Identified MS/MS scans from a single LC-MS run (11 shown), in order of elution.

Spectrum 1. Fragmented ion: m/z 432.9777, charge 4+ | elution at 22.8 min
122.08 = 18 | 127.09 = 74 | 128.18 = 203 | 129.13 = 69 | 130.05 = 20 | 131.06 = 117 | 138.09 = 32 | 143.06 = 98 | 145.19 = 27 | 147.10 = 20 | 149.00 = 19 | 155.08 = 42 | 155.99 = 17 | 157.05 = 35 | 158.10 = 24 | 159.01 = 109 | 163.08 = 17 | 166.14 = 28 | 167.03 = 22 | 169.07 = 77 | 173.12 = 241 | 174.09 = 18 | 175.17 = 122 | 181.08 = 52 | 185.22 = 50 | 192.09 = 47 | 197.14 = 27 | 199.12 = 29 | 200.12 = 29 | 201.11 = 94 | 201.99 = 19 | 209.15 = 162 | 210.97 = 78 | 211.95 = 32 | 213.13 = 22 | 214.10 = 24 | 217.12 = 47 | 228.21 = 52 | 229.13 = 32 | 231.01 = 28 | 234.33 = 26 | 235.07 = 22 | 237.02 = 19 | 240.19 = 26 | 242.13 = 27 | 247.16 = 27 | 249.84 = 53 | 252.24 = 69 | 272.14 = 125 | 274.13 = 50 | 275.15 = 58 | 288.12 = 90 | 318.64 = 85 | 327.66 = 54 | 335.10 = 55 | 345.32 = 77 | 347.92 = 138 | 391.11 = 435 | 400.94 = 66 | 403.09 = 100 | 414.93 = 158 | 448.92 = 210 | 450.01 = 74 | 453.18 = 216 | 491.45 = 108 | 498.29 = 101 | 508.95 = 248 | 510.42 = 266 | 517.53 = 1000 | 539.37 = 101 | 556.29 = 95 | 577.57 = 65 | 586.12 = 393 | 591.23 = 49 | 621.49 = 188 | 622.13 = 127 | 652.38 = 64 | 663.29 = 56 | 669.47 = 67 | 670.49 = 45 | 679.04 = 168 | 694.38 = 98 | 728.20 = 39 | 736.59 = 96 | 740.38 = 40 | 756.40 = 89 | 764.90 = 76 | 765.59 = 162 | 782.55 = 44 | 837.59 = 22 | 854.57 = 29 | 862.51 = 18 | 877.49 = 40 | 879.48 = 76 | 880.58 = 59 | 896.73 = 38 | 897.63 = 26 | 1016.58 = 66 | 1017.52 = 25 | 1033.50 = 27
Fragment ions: {"a2": 173.12, "y1": 175.17, "b2": 201.11, "y2": 272.14, "y9^3": 391.11, "y10^3": 414.93, "y7^2": 448.92, "y11^3": 453.18, "y12^3": 491.45, "y13^3": 510.42, "y8^2": 517.53, "y4-NH3": 539.37, "y4": 556.29, "y9^2": 586.12, "y10^2": 621.49, "y5": 669.47, "y11^2": 679.04, "y12^2": 736.59, "y13^2": 764.90, "y6": 782.55, "y8": 1033.50}
Rank 1: VTGDDAHHNLLQRPR (near certain, 99%)
Mods: none
Error: +0.1 ppm
Protein: Cytochrome bc1 complex cytochrome b subunit (MSMEG_4263, A0R052)
Organism: Mycolicibacterium smegmatis
Observed mass: 1727.882 Da

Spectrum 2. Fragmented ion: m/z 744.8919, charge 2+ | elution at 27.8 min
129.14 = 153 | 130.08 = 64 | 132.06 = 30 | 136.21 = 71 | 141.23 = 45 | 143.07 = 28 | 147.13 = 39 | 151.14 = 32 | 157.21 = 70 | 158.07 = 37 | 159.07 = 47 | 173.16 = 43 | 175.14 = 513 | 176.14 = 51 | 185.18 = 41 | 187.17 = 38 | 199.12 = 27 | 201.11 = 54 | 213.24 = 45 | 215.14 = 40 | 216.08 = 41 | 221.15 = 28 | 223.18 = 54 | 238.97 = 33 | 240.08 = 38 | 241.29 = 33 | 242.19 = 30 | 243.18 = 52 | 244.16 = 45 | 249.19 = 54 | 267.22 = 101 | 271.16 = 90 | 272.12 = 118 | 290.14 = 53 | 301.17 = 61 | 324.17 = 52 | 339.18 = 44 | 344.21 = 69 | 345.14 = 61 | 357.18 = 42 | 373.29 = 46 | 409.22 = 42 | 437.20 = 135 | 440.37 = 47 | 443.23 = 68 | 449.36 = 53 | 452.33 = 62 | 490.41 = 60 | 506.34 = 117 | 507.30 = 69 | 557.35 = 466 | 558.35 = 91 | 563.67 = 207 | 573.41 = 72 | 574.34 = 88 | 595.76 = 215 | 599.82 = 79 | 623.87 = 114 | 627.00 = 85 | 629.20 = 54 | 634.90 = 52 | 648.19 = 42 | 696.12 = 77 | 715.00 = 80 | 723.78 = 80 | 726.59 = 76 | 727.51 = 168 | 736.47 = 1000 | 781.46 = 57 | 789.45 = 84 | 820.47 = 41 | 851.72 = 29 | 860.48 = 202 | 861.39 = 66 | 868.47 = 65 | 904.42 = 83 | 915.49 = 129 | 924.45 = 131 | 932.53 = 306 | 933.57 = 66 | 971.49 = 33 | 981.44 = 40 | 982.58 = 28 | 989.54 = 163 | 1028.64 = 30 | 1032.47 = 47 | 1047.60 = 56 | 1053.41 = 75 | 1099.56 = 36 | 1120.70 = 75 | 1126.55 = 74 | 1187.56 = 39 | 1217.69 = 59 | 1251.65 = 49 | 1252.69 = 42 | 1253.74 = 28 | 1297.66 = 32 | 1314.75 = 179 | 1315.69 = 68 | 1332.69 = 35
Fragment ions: {"a1": 129.14, "y1-H2O": 157.21, "y1": 175.14, "b2": 272.12, "a3": 301.17, "y3-NH3": 373.29, "b5": 557.35, "b5 iso1": 558.35, "y5": 574.34, "b9 or y9-NH3": 915.49, "y9": 932.53, "y9 iso1": 933.57, "b10": 1028.64, "y10": 1047.60, "b11": 1099.56, "y12": 1217.69, "b13-NH3": 1297.66, "b13": 1314.75, "y13": 1332.69}
Rank 1: RDGIDAASEIASKR (near certain, 99%)
Mods: none
Error: +0.0 ppm
Protein: Transcriptional regulatory protein PdtaR (MSMEG_3246, A0QXB9)
Organism: Mycolicibacterium smegmatis
Observed mass: 1487.769 Da

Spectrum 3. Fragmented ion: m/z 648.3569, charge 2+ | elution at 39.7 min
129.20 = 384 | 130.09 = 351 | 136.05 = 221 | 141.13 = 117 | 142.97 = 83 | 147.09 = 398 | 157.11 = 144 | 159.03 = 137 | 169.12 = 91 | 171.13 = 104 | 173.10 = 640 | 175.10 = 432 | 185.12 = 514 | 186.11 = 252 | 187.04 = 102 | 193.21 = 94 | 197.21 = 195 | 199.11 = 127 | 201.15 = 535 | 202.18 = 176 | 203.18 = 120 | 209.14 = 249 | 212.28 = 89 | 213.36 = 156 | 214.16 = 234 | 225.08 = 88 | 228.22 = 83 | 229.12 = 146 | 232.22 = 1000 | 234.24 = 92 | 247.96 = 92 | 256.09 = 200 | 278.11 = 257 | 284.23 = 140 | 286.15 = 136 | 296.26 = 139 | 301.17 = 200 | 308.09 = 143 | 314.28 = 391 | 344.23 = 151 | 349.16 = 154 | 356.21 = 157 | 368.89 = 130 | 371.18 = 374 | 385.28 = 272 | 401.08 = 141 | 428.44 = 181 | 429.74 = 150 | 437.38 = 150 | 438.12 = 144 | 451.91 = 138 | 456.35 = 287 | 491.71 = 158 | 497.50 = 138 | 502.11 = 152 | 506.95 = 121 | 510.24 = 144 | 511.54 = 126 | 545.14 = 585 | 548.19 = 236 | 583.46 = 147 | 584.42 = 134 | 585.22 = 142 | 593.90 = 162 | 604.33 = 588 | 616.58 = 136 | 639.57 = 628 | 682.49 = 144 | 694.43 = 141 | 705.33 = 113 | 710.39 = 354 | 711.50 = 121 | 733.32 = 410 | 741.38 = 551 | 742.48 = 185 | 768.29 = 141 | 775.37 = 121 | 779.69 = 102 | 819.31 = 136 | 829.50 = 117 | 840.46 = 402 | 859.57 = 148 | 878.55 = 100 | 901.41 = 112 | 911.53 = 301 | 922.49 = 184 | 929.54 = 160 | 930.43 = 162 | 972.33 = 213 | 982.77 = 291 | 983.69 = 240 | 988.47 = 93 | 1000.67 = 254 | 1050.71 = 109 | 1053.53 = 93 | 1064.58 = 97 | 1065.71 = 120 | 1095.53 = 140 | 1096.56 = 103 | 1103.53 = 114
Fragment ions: {"y1-H2O": 157.11, "a2": 173.10, "y1": 175.10, "b2": 201.15, "y2-H2O": 214.16, "y2": 232.22, "a3": 286.15, "b3-H2O": 296.26, "b3": 314.28, "y7^2": 371.18, "b4": 385.28, "b5": 456.35, "y6": 604.33, "precursor-H2O^2": 639.57, "y7": 741.38, "y7 iso1": 742.48, "y8": 840.46, "y9": 911.53, "b11": 1064.58, "y11": 1095.53, "y11 iso1": 1096.56}
Rank 1: SILAAVHGTVDGR (near certain, 99%)
Mods: none
Error: -0.1 ppm
Protein: Long-chain-fatty-acid--CoA ligase FadD13 (MSMEI_3608, I7GA92)
Organism: Mycolicibacterium smegmatis
Observed mass: 1294.699 Da

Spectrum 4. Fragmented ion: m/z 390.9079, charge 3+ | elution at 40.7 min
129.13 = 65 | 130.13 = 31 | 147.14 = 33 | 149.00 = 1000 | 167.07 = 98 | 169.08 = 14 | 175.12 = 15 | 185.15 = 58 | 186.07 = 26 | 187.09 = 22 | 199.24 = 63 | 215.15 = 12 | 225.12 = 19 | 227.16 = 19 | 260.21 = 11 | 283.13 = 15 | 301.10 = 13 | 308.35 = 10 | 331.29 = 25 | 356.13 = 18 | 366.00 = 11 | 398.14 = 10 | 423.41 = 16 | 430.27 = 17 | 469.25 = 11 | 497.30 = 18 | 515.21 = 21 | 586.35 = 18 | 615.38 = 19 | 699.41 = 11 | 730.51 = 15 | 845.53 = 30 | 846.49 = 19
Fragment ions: {"y1-H2O": 129.13, "y1": 147.14, "a2": 199.24, "y3": 331.29, "y7": 730.51, "y8": 845.53, "y8 iso1": 846.49}
Rank 1: LLVDDGKVALK (very likely, 90%)
Mods: none
Error: -0.1 ppm
Protein: Pyruvate kinase (pyk, I7GAS3)
Organism: Mycolicibacterium smegmatis
Observed mass: 1169.702 Da

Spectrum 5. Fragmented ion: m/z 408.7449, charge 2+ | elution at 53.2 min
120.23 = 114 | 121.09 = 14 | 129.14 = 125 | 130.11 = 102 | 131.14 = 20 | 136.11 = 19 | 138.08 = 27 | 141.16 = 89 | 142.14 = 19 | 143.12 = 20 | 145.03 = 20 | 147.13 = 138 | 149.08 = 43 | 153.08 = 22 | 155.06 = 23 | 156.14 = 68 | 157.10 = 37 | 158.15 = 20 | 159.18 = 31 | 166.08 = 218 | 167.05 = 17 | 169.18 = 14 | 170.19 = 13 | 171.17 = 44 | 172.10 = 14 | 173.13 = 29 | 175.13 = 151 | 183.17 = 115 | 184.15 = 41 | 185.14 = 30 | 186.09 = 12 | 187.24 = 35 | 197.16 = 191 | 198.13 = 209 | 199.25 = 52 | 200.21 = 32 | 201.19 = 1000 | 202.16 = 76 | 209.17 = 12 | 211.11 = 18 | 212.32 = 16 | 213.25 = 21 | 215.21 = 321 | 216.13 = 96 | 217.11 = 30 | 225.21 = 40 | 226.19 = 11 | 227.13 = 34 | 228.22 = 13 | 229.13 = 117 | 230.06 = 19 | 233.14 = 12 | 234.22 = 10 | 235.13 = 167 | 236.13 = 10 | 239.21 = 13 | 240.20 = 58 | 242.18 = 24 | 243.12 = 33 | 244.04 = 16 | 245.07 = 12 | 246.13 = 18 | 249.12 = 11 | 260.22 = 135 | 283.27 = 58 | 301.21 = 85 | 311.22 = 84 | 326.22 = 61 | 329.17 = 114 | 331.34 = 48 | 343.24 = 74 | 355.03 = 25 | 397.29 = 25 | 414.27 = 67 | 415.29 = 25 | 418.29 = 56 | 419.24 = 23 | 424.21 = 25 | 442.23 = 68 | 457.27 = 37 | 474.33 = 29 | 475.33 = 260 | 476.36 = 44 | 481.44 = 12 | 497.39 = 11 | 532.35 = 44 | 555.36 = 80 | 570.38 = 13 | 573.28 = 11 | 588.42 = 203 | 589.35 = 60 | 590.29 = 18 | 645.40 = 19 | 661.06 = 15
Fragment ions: {"y1-H2O": 129.14, "y1": 147.13, "a2": 201.19, "b2": 229.13, "y2-H2O": 242.18, "y2": 260.22, "y3": 331.34, "y4": 418.29, "y5-H2O": 457.27, "y5": 475.33, "y5 iso1": 476.36, "y6": 588.42, "y6 iso1": 589.35}
Rank 1: DLIGSALK (near certain, 99%)
Mods: none
Error: -0.0 ppm
Observed mass: 815.475 Da

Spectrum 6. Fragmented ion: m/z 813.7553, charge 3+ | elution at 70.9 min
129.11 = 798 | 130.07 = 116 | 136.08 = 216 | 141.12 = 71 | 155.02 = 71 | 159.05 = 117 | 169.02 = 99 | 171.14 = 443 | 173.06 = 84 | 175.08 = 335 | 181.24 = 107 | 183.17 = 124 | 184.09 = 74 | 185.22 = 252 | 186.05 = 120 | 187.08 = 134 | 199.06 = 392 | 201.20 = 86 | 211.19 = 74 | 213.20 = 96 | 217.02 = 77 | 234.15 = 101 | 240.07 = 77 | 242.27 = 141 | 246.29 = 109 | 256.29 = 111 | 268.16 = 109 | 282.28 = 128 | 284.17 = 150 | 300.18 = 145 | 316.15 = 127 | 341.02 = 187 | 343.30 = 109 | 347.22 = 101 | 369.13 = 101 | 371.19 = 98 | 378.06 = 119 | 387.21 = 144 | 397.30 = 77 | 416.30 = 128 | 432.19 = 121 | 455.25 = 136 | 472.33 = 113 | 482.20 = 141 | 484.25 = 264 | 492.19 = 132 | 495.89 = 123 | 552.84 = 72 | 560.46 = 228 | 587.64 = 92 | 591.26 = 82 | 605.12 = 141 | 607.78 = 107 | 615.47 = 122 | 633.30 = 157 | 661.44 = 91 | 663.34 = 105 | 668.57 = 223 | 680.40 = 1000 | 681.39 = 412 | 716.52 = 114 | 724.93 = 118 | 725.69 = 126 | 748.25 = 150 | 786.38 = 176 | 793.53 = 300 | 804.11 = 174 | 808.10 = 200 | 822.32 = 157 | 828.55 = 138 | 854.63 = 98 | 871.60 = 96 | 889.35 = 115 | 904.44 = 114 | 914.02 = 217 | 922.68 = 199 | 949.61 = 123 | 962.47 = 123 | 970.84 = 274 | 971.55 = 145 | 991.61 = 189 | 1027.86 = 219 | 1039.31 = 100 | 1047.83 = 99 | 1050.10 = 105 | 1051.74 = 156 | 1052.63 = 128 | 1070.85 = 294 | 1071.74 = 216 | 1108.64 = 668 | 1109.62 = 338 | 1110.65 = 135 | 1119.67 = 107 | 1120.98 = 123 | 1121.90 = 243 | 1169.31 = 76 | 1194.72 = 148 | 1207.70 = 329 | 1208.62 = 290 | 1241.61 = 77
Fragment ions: {"a2": 171.14, "y1": 175.08, "b2-H2O": 181.24, "b2": 199.06, "y2": 246.29, "b3-H2O": 282.28, "b3": 300.18, "y3": 347.22, "b4": 387.21, "y4": 484.25, "b10^2": 552.84, "y12^2": 668.57, "y6": 680.40, "y6 iso1": 681.39, "y13^2": 724.93, "y7": 793.53, "precursor-H2O^3": 808.10, "y8": 922.68, "y17^2": 970.84, "b9": 991.61, "y9": 1051.74, "y9 iso1": 1052.63, "y19^2": 1070.85, "y10": 1108.64, "y10 iso1": 1109.62, "y11": 1207.70, "y11 iso1": 1208.62}
Rank 1: TPTSLNFDDLKVGEELPVHTAR (near certain, 99%)
Mods: none
Error: -0.0 ppm
Protein: MaoC-like dehydratase (MSMEI_6572, I7FVN2)
Organism: Mycolicibacterium smegmatis
Observed mass: 2438.244 Da

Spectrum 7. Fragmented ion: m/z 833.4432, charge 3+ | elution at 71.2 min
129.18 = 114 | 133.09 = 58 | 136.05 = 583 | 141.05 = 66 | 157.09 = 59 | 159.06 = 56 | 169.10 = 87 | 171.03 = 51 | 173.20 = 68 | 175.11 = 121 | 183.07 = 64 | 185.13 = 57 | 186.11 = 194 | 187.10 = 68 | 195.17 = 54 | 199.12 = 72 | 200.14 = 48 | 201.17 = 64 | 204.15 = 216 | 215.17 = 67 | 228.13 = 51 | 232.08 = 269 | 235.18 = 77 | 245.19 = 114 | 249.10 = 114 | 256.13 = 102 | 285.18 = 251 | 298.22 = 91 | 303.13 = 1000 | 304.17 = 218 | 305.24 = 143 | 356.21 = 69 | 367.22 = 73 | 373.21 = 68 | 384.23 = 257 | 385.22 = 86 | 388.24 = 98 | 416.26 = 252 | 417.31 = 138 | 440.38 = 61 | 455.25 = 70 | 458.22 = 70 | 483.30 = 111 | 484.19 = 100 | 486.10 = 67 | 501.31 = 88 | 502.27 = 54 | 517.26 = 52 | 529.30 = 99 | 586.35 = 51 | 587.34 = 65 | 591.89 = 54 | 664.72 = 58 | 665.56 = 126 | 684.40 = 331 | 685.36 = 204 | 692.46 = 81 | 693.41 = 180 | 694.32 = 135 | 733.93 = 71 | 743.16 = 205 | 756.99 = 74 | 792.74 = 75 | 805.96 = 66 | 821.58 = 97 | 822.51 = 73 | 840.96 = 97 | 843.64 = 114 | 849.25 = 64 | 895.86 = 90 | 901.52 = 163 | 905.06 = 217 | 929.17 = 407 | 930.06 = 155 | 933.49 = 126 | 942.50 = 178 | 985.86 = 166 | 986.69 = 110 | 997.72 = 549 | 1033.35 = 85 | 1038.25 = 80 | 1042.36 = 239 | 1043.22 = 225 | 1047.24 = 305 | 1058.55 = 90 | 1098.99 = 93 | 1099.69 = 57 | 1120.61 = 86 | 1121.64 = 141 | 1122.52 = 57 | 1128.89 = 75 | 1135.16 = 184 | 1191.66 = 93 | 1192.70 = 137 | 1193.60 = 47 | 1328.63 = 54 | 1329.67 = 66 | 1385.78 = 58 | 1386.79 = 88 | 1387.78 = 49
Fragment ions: {"a1": 133.09, "y1-H2O": 157.09, "y1": 175.11, "a2": 204.15, "b2": 232.08, "b3": 303.13, "y2": 304.17, "a4": 388.24, "b4": 416.26, "a5": 501.31, "b5": 529.30, "y5": 587.34, "y6": 684.40, "y13^2": 693.41, "y14-H2O^2": 733.93, "y14^2": 743.16, "y15^2": 792.74, "y7": 821.58, "y18^2": 929.17, "y19^2": 985.86, "y20^2": 1042.36, "y21^2": 1098.99, "y10": 1120.61, "y11": 1191.66, "y12": 1328.63, "y13": 1385.78}
Rank 1: C[Carbamidomethyl]AAILIGDTVVGHAGELHPAVIER (near certain, 99%)
Mods: carbamidomethylation on C1
Error: -1.3 ppm
Protein: Phenylalanine--tRNA ligase beta subunit (pheT, I7G3K9)
Organism: Mycolicibacterium smegmatis
Observed mass: 2497.308 Da

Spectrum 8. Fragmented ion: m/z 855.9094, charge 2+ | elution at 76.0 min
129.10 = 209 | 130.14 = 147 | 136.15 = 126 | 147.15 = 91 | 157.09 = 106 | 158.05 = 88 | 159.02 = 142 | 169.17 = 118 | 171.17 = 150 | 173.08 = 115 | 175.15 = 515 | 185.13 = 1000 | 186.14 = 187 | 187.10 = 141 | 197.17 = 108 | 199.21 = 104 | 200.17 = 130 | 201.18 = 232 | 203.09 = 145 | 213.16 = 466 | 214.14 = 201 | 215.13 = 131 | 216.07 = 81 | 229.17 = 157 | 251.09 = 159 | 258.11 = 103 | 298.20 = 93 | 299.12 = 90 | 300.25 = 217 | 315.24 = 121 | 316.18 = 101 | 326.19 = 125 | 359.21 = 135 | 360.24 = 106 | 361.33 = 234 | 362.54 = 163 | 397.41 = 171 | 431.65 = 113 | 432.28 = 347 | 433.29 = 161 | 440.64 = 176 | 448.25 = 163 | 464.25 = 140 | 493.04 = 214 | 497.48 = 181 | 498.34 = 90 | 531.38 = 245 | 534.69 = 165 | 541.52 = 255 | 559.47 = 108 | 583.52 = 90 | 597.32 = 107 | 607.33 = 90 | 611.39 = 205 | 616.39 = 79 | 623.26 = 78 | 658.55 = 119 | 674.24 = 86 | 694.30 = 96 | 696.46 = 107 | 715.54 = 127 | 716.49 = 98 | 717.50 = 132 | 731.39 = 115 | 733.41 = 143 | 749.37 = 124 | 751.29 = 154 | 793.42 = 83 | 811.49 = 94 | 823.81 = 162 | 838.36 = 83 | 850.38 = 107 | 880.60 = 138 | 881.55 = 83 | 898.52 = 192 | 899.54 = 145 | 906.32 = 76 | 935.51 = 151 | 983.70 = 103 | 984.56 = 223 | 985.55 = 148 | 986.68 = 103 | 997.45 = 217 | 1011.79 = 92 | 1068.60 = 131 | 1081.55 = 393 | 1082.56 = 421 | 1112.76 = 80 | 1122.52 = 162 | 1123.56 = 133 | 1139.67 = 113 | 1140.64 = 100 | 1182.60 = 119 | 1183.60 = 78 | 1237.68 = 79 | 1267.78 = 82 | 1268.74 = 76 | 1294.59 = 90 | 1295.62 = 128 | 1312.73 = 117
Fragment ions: {"y1-H2O": 157.09, "y1": 175.15, "a2": 201.18, "b2": 229.17, "b3": 300.25, "b6-H2O": 597.32, "y5": 607.33, "y6": 694.30, "b7-H2O": 696.46, "y7": 751.29, "y8": 850.38, "y9": 997.45, "y12": 1312.73}
Rank 1: DIAVDTVFVGSC[Carbamidomethyl]TNGR (very likely, 90%)
Mods: carbamidomethylation on C12
Error: -0.0 ppm
Protein: 3-isopropylmalate dehydratase large subunit (leuC, A0QUY9)
Organism: Mycolicibacterium smegmatis
Observed mass: 1709.804 Da

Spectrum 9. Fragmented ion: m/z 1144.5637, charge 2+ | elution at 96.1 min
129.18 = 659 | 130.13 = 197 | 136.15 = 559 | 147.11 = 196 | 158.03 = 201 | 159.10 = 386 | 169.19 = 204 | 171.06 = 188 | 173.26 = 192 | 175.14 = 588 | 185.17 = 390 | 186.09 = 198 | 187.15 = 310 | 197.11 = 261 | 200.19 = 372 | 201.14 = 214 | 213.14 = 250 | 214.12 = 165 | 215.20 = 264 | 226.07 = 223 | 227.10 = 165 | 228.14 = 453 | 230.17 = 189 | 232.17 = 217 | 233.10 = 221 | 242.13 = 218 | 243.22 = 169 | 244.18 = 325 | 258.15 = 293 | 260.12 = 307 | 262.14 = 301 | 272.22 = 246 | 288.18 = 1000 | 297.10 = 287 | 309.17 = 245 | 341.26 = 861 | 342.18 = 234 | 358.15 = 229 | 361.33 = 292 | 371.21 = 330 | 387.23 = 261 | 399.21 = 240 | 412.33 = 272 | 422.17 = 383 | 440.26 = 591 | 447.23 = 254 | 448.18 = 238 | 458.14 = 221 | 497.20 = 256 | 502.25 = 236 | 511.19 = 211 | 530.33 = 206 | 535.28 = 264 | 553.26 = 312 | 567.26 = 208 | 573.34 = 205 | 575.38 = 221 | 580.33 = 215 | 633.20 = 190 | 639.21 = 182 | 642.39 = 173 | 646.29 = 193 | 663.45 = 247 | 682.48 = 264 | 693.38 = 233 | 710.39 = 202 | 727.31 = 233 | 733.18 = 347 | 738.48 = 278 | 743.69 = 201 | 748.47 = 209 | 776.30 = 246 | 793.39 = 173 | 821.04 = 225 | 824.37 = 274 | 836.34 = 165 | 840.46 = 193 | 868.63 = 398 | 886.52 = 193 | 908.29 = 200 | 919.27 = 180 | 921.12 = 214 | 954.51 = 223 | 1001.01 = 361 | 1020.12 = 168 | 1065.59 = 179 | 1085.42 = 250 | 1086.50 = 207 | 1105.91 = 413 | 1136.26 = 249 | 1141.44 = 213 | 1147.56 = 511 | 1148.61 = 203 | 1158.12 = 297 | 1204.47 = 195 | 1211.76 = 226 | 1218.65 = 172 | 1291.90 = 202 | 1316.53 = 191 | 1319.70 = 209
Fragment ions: {"W immonium": 159.10, "y1": 175.14, "a2": 260.12, "y2 or b2": 288.18, "y4": 502.25, "y5": 573.34, "b6-NH3": 710.39, "b6": 727.31, "b7": 840.46, "y17^2 or b17^2": 1001.01, "y9": 1147.56, "y9 iso1": 1148.61, "y10": 1218.65, "y11": 1319.70}
Rank 1: TWPDKVIETAPMWC[Carbamidomethyl]AVDLR (near certain, 99%)
Mods: carbamidomethylation on C14
Error: -0.0 ppm
Protein: 2-isopropylmalate synthase (leuA, I7GGA0)
Organism: Mycolicibacterium smegmatis
Observed mass: 2287.113 Da

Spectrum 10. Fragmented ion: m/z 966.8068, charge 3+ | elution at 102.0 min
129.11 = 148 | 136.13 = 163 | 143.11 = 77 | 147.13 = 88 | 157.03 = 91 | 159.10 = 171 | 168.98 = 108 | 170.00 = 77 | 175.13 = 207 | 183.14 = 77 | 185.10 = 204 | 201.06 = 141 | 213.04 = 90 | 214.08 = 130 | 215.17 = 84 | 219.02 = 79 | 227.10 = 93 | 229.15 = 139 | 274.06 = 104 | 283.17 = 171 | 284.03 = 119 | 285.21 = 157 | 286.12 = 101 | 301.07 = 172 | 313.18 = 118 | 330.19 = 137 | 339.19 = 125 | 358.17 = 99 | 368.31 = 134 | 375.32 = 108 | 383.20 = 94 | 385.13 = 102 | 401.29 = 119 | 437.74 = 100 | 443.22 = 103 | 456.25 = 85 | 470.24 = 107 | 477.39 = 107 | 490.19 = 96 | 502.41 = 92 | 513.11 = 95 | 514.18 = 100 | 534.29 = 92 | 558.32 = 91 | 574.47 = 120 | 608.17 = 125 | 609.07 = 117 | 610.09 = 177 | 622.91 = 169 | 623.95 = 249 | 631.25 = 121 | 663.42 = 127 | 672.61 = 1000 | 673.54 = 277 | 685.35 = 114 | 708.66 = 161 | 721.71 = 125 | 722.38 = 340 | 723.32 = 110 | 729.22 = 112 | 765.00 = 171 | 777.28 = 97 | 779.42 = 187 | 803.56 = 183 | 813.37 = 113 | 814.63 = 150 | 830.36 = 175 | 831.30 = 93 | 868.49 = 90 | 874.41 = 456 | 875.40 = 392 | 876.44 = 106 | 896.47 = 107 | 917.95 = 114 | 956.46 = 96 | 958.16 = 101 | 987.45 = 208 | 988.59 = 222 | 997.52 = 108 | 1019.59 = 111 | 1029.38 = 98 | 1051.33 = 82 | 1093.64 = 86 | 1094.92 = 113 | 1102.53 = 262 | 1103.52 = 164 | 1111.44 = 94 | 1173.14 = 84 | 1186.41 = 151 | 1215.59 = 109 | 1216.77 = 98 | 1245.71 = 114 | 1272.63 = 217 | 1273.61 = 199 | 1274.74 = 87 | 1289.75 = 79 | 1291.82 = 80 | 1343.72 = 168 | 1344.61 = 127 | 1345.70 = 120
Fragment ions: {"W immonium": 159.10, "y1": 175.13, "y7^2": 437.74, "y3": 490.19, "a5": 558.32, "b12^2 or y12^2": 672.61, "y6": 777.28, "b7": 830.36, "b7 iso1": 831.30, "y7": 874.41, "b18^2": 956.46, "y8": 987.45, "y9": 1102.53, "y9 iso1": 1103.52, "y10": 1215.59, "y10 iso1": 1216.77, "y11": 1272.63, "y11 iso1": 1273.61, "y12": 1343.72, "y12 iso1": 1344.61}
Rank 1: VPHDHPFPSAEEVLAGLDLPASEWER (very likely, 90%)
Mods: none
Error: +0.1 ppm
Protein: Methyltransferase type 11 (MSMEI_4202, I7GD84)
Organism: Mycolicibacterium smegmatis
Observed mass: 2897.399 Da

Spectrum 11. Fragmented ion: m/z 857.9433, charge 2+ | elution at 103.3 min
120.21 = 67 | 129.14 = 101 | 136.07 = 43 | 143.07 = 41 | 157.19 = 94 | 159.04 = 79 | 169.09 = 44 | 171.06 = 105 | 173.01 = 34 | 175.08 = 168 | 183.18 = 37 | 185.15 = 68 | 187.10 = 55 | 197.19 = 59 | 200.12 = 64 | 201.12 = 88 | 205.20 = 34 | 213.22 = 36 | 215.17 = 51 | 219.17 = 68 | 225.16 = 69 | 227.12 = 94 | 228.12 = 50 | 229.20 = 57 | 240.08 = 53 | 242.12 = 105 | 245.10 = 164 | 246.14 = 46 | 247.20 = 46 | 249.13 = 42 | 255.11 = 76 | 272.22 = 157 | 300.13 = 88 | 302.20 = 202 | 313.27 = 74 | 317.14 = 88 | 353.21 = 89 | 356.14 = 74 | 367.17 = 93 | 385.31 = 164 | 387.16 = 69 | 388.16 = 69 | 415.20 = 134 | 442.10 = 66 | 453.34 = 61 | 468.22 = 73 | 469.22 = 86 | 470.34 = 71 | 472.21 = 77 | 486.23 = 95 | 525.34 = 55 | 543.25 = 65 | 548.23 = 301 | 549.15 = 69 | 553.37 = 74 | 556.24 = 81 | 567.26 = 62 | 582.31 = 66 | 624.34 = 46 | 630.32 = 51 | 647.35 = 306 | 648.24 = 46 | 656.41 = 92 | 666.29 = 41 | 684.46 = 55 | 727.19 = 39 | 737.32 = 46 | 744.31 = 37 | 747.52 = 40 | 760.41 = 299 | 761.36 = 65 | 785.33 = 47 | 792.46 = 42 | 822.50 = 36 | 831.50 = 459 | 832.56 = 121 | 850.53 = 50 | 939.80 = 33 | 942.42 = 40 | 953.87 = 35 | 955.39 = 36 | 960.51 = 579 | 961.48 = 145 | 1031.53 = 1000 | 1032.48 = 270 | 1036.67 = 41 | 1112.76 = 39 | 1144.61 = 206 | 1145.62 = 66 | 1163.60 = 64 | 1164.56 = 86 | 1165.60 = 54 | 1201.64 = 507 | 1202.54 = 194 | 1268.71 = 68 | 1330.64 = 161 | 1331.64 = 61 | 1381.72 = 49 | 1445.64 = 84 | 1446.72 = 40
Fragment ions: {"a2": 143.07, "y1-H2O": 157.19, "b2": 171.06, "y1": 175.08, "y2-NH3": 229.20, "a3": 242.12, "y2": 246.14, "y3-NH3": 300.13, "y3": 317.14, "b4-H2O": 367.17, "b4": 385.31, "a5": 486.23, "a6": 543.25, "y5": 548.23, "y5 iso1": 549.15, "b6-H2O": 553.37, "y6-NH3": 630.32, "y6": 647.35, "y6 iso1": 648.24, "a7": 656.41, "b7-H2O": 666.29, "b7": 684.46, "b8-H2O": 737.32, "y7": 760.41, "y7 iso1": 761.36, "y8": 831.50, "y8 iso1": 832.56, "y9-H2O": 942.42, "b10": 955.39, "y9": 960.51, "y9 iso1": 961.48, "y10": 1031.53, "y10 iso1": 1032.48, "y11": 1144.61, "y11 iso1": 1145.62, "y12": 1201.64, "y12 iso1": 1202.54, "y13": 1330.64, "y13 iso1": 1331.64, "y14": 1445.64, "y14 iso1": 1446.72}
Rank 1: LGVDEGLAEALVC[Carbamidomethyl]AAAR (near certain, 99%)
Mods: carbamidomethylation on C13
Error: +0.0 ppm
Protein: NUDIX hydrolase (MSMEI_1017, I7FIX8)
Organism: Mycolicibacterium smegmatis
Observed mass: 1713.872 Da

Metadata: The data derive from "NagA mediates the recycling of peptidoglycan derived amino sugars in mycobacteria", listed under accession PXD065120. Origin (species): Mycolicibacterium smegmatis. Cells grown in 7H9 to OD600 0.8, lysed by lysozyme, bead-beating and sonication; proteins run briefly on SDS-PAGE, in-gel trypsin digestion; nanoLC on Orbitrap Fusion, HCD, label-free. Experimental condition: material: whole cells; medium: Middlebrook 7H9; time: mid-exponential phase (OD600 0.8); genotype: wild type. Proteins were subjected to digestion with trypsin. Mass spectrometer used: Orbitrap Fusion. Expect fragment mass errors of up to 0.5 m/z.